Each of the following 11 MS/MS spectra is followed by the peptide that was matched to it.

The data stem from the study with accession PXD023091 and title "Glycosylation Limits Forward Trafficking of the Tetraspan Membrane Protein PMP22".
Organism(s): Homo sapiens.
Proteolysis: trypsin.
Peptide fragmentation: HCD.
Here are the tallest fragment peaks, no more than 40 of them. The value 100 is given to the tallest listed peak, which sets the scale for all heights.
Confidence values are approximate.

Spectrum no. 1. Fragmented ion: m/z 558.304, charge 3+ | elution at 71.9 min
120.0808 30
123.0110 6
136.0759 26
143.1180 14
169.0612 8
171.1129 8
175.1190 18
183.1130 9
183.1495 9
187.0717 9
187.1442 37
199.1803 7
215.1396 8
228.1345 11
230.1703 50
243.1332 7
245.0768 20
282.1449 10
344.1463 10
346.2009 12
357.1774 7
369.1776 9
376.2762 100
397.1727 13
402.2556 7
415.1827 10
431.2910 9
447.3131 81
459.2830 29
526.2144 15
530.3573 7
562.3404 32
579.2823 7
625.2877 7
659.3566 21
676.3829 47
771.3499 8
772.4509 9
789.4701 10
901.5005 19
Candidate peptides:
#1 EGLDEVAGIINDAK[TMT6plex] | very high, 99%
Peaks accounted for:
120.0808 30 none
123.0110 6 none
136.0759 26 none
143.1180 14 internal GL-CO
169.0612 8 b2-H2O
171.1129 8 internal GL
175.1190 18 none
183.1130 9 none
183.1495 9 none
187.0717 9 b2
187.1442 37 none
199.1803 7 none
215.1396 8 none
228.1345 11 internal IN
230.1703 50 whole tag
243.1332 7 none
245.0768 20 internal DE
282.1449 10 b3-H2O
344.1463 10 internal DEV
346.2009 12 none
357.1774 7 internal EVAG
369.1776 9 none
376.2762 100 y1
397.1727 13 b4-H2O
402.2556 7 none
415.1827 10 b4
431.2910 9 none
447.3131 81 y2
459.2830 29 none
526.2144 15 b5-H2O
530.3573 7 none
562.3404 32 y3
579.2823 7 none
625.2877 7 b6-H2O
659.3566 21 y4-NH3
676.3829 47 y4
771.3499 8 b8
772.4509 9 none
789.4701 10 y5
901.5005 19 none

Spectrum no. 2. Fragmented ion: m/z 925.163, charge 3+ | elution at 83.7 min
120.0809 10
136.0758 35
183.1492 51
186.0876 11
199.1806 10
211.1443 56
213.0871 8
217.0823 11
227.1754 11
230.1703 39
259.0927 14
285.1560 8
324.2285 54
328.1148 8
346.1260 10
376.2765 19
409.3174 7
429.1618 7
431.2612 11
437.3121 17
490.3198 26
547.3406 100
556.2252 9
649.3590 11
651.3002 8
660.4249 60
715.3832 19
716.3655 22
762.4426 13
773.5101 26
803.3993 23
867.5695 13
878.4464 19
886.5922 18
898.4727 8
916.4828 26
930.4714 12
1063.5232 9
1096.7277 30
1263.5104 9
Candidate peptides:
#1 EELDSLM[Oxidation]TDETIANVPILILGNK[TMT6plex] | high, 90%
Peaks accounted for:
120.0809 10 none
136.0758 35 none
183.1492 51 none
186.0876 11 none
199.1806 10 none
211.1443 56 none
213.0871 8 none
217.0823 11 none
227.1754 11 none
230.1703 39 whole tag
259.0927 14 b2
285.1560 8 internal ANV
324.2285 54 internal PIL
328.1148 8 internal TDE-H2O
346.1260 10 internal TDE
376.2765 19 y1
409.3174 7 none
429.1618 7 none
431.2612 11 none
437.3121 17 internal PILI
490.3198 26 y2
547.3406 100 y3
556.2252 9 b5-H2O
649.3590 11 none
651.3002 8 none
660.4249 60 y4
715.3832 19 none
716.3655 22 none
762.4426 13 none
773.5101 26 y5
803.3993 23 none
867.5695 13 none
878.4464 19 none
886.5922 18 y6
898.4727 8 none
916.4828 26 none
930.4714 12 none
1063.5232 9 none
1096.7277 30 y8
1263.5104 9 none

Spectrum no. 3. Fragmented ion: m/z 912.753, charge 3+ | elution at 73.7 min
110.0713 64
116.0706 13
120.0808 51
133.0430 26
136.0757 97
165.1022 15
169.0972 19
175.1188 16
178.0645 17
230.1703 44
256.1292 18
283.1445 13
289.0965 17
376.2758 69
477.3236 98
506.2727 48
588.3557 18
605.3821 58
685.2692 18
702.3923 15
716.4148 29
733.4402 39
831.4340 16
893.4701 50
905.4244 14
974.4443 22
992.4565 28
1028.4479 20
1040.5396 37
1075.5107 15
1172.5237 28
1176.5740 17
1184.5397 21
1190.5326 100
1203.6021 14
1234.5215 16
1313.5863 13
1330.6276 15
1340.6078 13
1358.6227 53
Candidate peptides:
#1 [TMT6plex]-AQETMDSLAM[Oxidation]VEGVSSC[Carbamidomethyl]QDLYR picked at isotope +1 | high, 85%
Peaks accounted for:
110.0713 64 none
116.0706 13 none
120.0808 51 none
133.0430 26 immonium C(cam)
136.0757 97 immonium Y
165.1022 15 none
169.0972 19 none
175.1188 16 y1
178.0645 17 none
230.1703 44 whole tag
256.1292 18 none
283.1445 13 none
289.0965 17 none
376.2758 69 none
477.3236 98 none
506.2727 48 none
588.3557 18 none
605.3821 58 none
685.2692 18 none
702.3923 15 none
716.4148 29 none
733.4402 39 none
831.4340 16 none
893.4701 50 none
905.4244 14 b6
974.4443 22 b7-H2O
992.4565 28 b7
1028.4479 20 y8
1040.5396 37 none
1075.5107 15 none
1172.5237 28 none
1176.5740 17 b9
1184.5397 21 y10
1190.5326 100 none
1203.6021 14 none
1234.5215 16 none
1313.5863 13 y11
1330.6276 15 none
1340.6078 13 none
1358.6227 53 none

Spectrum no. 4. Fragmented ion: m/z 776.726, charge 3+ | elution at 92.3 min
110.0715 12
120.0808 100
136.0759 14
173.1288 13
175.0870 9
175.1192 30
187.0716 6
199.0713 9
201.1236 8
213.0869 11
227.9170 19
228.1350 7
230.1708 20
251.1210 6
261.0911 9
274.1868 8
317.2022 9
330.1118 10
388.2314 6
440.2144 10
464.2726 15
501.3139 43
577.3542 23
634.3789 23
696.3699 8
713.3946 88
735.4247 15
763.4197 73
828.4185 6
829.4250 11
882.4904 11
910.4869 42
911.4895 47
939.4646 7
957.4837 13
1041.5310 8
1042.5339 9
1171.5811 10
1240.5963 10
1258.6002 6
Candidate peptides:
#1 [TMT6plex]-SFIGEFMESLQDPDLNVR picked at isotope +2 | very high, 99%
Peaks accounted for:
110.0715 12 none
120.0808 100 immonium F
136.0759 14 none
173.1288 13 internal SL-CO
175.0870 9 none
175.1192 30 y1
187.0716 6 internal GE
199.0713 9 none
201.1236 8 internal SL
213.0869 11 internal DP
227.9170 19 none
228.1350 7 internal LN
230.1708 20 whole tag
251.1210 6 none
261.0911 9 internal ME
274.1868 8 y2
317.2022 9 b1
330.1118 10 none
388.2314 6 y3
440.2144 10 internal PDLN
464.2726 15 b2
501.3139 43 y4
577.3542 23 b3
634.3789 23 b4
696.3699 8 y6-NH3
713.3946 88 y6
735.4247 15 a5
763.4197 73 b5
828.4185 6 y7
829.4250 11 y7 M+1
882.4904 11 a6
910.4869 42 b6
911.4895 47 b6 M+1
939.4646 7 y8-NH3
957.4837 13 none
1041.5310 8 b7
1042.5339 9 b7 M+1
1171.5811 10 none
1240.5963 10 none
1258.6002 6 none

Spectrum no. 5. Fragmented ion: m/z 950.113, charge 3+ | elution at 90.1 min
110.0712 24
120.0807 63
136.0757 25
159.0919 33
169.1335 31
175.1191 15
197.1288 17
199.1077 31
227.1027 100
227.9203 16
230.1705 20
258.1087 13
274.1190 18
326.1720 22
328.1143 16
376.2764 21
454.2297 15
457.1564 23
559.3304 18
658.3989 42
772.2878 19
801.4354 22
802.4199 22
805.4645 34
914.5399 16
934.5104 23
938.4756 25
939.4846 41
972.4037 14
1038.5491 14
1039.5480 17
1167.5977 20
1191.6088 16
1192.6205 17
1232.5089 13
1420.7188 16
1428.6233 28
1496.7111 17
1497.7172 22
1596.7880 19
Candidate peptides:
#1 [TMT6plex]-LSEVFEQEIDPVMQ[Deamidated]SLGYC[Carbamidomethyl]C[Carbamidomethyl]GR picked at isotope +1 | high, 85%
Peaks accounted for:
110.0712 24 none
120.0807 63 immonium F
136.0757 25 immonium Y
159.0919 33 none
169.1335 31 none
175.1191 15 y1
197.1288 17 none
199.1077 31 none
227.1027 100 none
227.9203 16 none
230.1705 20 whole tag
258.1087 13 none
274.1190 18 none
326.1720 22 internal IDP
328.1143 16 none
376.2764 21 none
454.2297 15 none
457.1564 23 none
559.3304 18 b3
658.3989 42 b4
772.2878 19 y6
801.4354 22 none
802.4199 22 none
805.4645 34 b5
914.5399 16 none
934.5104 23 b6
938.4756 25 none
939.4846 41 none
972.4037 14 y8
1038.5491 14 none
1039.5480 17 none
1167.5977 20 none
1191.6088 16 b8
1192.6205 17 b8 M+1
1232.5089 13 none
1420.7188 16 none
1428.6233 28 none
1496.7111 17 none
1497.7172 22 none
1596.7880 19 none

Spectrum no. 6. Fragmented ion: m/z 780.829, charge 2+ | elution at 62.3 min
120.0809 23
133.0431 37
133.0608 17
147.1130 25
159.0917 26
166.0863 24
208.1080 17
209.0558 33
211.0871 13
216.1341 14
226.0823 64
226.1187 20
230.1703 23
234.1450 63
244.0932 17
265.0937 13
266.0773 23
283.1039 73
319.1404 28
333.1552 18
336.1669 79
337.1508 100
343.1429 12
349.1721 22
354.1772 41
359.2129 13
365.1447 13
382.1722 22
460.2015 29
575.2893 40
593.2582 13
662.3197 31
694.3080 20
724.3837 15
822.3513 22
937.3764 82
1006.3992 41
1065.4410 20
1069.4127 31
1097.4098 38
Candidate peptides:
#1 [TMT6plex]-ESESC[Carbamidomethyl]DC[Carbamidomethyl]LQGF | very high, 99%
Peaks accounted for:
120.0809 23 immonium F
133.0431 37 immonium C(cam)
133.0608 17 none
147.1130 25 none
159.0917 26 none
166.0863 24 y1
208.1080 17 none
209.0558 33 none
211.0871 13 none
216.1341 14 none
226.0823 64 none
226.1187 20 none
230.1703 23 whole tag
234.1450 63 none
244.0932 17 none
265.0937 13 none
266.0773 23 none
283.1039 73 none
319.1404 28 none
333.1552 18 y3-H2O
336.1669 79 none
337.1508 100 none
343.1429 12 none
349.1721 22 none
354.1772 41 none
359.2129 13 b1
365.1447 13 none
382.1722 22 none
460.2015 29 none
575.2893 40 b3
593.2582 13 none
662.3197 31 b4
694.3080 20 none
724.3837 15 none
822.3513 22 b5
937.3764 82 b6
1006.3992 41 none
1065.4410 20 none
1069.4127 31 a7
1097.4098 38 b7

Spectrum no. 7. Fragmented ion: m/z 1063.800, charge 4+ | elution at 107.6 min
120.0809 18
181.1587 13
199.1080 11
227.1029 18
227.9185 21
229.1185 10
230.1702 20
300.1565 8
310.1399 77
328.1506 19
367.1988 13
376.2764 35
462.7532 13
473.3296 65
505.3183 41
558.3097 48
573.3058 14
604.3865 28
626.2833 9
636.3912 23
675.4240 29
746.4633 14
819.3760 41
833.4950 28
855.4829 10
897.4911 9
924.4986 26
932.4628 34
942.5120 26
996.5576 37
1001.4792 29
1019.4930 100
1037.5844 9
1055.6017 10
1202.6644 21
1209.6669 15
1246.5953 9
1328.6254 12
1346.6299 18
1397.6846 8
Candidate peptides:
#1 [TMT6plex]-LDDMDLSPETLVGGENGALVEVESLLDNVYSAAVEK[TMT6plex] picked at isotope +2 | high, 85%
Peaks accounted for:
120.0809 18 none
181.1587 13 none
199.1080 11 internal PE-CO
227.1029 18 internal PE
227.9185 21 none
229.1185 10 internal DL
230.1702 20 whole tag
300.1565 8 internal AVE
310.1399 77 internal PET-H2O
328.1506 19 internal PET
367.1988 13 none
376.2764 35 y1
462.7532 13 none
473.3296 65 none
505.3183 41 y2
558.3097 48 none
573.3058 14 b3
604.3865 28 y3
626.2833 9 none
636.3912 23 none
675.4240 29 y4
746.4633 14 y5
819.3760 41 b5
833.4950 28 y6
855.4829 10 none
897.4911 9 none
924.4986 26 y15-H2O(2+)
932.4628 34 b6
942.5120 26 none
996.5576 37 y7
1001.4792 29 b7-H2O
1019.4930 100 b7
1037.5844 9 none
1055.6017 10 none
1202.6644 21 none
1209.6669 15 y9
1246.5953 9 none
1328.6254 12 b10-H2O
1346.6299 18 b10
1397.6846 8 none

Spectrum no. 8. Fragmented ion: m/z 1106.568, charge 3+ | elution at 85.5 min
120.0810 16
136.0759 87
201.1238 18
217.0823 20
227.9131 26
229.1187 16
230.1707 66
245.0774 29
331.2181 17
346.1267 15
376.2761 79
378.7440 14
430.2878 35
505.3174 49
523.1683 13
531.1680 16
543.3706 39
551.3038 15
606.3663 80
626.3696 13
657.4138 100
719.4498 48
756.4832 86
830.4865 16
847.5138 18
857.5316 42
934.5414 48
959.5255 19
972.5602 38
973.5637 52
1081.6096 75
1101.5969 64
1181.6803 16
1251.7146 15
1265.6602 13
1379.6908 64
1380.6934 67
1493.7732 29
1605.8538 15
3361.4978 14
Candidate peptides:
#1 [TMT6plex]-TVLNVTDEYDLLDDGGDAVFSQLTEK[TMT6plex] picked at isotope +2 | very high, 99%
Peaks accounted for:
120.0810 16 immonium F
136.0759 87 immonium Y
201.1238 18 internal VT
217.0823 20 internal TD
227.9131 26 none
229.1187 16 internal DL
230.1707 66 whole tag
245.0774 29 internal DE
331.2181 17 b1
346.1267 15 internal TDE
376.2761 79 y1
378.7440 14 none
430.2878 35 b2
505.3174 49 y2
523.1683 13 internal DEYD
531.1680 16 none
543.3706 39 b3
551.3038 15 none
606.3663 80 y3
626.3696 13 none
657.4138 100 b4
719.4498 48 y4
756.4832 86 b5
830.4865 16 y5-NH3
847.5138 18 y5
857.5316 42 b6
934.5414 48 y6
959.5255 19 none
972.5602 38 b7
973.5637 52 b7 M+1
1081.6096 75 y7
1101.5969 64 b8
1181.6803 16 none
1251.7146 15 y9
1265.6602 13 none
1379.6908 64 b10
1380.6934 67 b10 M+1
1493.7732 29 none
1605.8538 15 b12
3361.4978 14 none

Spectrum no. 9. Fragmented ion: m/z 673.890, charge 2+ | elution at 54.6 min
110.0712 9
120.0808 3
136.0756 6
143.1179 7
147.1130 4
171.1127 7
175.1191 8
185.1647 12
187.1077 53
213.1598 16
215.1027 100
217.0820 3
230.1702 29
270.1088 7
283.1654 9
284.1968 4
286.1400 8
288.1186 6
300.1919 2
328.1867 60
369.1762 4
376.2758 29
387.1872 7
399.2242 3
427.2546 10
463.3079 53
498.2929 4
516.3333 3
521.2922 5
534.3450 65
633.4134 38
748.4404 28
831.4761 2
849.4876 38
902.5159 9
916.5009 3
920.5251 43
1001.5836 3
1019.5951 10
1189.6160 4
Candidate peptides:
#1 DVLVATDVASK[TMT6plex] | very high, 99%
Peaks accounted for:
110.0712 9 none
120.0808 3 none
136.0756 6 none
143.1179 7 internal VA-CO
147.1130 4 none
171.1127 7 internal VA
175.1191 8 none
185.1647 12 internal VL-CO
187.1077 53 a2
213.1598 16 internal VL
215.1027 100 b2
217.0820 3 internal TD
230.1702 29 whole tag
270.1088 7 internal ATD-H2O
283.1654 9 none
284.1968 4 internal LVA
286.1400 8 internal DVA
288.1186 6 internal ATD
300.1919 2 a3
328.1867 60 b3
369.1762 4 none
376.2758 29 y1
387.1872 7 internal VATD
399.2242 3 none
427.2546 10 b4
463.3079 53 y2
498.2929 4 b5
516.3333 3 y3-H2O
521.2922 5 none
534.3450 65 y3
633.4134 38 y4
748.4404 28 y5
831.4761 2 y6-H2O
849.4876 38 y6
902.5159 9 y7-H2O
916.5009 3 none
920.5251 43 y7
1001.5836 3 y8-H2O
1019.5951 10 y8
1189.6160 4 none

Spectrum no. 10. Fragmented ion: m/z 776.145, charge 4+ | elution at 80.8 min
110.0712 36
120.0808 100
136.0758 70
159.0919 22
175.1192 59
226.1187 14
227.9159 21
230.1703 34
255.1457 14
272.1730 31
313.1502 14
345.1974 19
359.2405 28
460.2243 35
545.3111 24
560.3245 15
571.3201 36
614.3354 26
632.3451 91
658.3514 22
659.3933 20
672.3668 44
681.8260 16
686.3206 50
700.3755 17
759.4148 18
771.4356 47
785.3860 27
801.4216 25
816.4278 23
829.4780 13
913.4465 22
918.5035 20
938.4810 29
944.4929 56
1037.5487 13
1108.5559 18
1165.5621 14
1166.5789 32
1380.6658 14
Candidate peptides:
#1 [TMT6plex]-DLSSPSQYDTGVALTGLSC[Carbamidomethyl]FVTPDLAR picked at isotope +2 | very high, 99%
Peaks accounted for:
110.0712 36 none
120.0808 100 immonium F
136.0758 70 immonium Y
159.0919 22 none
175.1192 59 y1
226.1187 14 none
227.9159 21 none
230.1703 34 whole tag
255.1457 14 none
272.1730 31 none
313.1502 14 internal PSQ
345.1974 19 b1
359.2405 28 y3
460.2243 35 none
545.3111 24 b3
560.3245 15 none
571.3201 36 y5
614.3354 26 b4-H2O
632.3451 91 b4
658.3514 22 none
659.3933 20 none
672.3668 44 y6
681.8260 16 none
686.3206 50 none
700.3755 17 none
759.4148 18 none
771.4356 47 y7
785.3860 27 none
801.4216 25 none
816.4278 23 b6
829.4780 13 none
913.4465 22 none
918.5035 20 y8
938.4810 29 none
944.4929 56 b7
1037.5487 13 none
1108.5559 18 none
1165.5621 14 y10
1166.5789 32 none
1380.6658 14 none

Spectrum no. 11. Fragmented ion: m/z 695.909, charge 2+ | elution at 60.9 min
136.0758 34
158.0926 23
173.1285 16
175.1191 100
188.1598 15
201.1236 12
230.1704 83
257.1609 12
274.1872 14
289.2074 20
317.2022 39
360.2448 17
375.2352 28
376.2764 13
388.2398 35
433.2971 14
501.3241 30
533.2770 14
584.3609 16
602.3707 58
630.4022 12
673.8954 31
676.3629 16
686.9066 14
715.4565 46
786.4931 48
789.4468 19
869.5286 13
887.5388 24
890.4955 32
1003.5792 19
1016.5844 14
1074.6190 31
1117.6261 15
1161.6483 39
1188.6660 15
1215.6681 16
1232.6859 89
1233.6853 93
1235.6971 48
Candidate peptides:
#1 [TMT6plex]-SALTLATETVR | very high, 99%
Peaks accounted for:
136.0758 34 none
158.0926 23 y1-NH3
173.1285 16 internal TV-CO
175.1191 100 y1
188.1598 15 none
201.1236 12 internal TV
230.1704 83 whole tag
257.1609 12 y2-NH3
274.1872 14 y2
289.2074 20 a1
317.2022 39 b1
360.2448 17 a2
375.2352 28 y3
376.2764 13 none
388.2398 35 b2
433.2971 14 none
501.3241 30 b3
533.2770 14 none
584.3609 16 b4-H2O
602.3707 58 b4
630.4022 12 none
673.8954 31 none
676.3629 16 y6
686.9066 14 p-H2O(2+)
715.4565 46 b5
786.4931 48 b6
789.4468 19 y7
869.5286 13 b7-H2O
887.5388 24 b7
890.4955 32 y8
1003.5792 19 y9
1016.5844 14 b8
1074.6190 31 y10
1117.6261 15 b9
1161.6483 39 none
1188.6660 15 none
1215.6681 16 none
1232.6859 89 none
1233.6853 93 none
1235.6971 48 none